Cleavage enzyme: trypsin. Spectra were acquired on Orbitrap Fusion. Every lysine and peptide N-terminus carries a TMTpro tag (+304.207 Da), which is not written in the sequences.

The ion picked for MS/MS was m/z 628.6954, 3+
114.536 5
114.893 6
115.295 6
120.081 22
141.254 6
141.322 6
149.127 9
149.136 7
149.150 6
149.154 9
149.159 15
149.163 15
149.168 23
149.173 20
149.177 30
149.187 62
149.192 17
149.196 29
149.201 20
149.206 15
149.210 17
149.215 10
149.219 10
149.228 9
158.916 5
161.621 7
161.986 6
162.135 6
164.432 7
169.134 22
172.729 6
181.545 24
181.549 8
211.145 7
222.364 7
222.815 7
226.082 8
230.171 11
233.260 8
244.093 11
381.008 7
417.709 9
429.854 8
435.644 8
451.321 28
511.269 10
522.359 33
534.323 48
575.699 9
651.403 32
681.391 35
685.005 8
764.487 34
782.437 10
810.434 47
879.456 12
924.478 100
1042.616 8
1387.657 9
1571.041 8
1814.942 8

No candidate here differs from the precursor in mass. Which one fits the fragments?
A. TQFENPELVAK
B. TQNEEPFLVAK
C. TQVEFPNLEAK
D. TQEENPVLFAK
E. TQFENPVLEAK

TQFENPVLEAK, candidate E.

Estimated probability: 99%
Fragment ions: 451.32 [y1] | 522.36 [y2] | 651.40 [y3] | 764.49 [y4] | 534.32 [b2] | 681.39 [b3] | 810.43 [b4] | 924.48 [b5] | 782.44 [a4] | 120.08 [imm. F]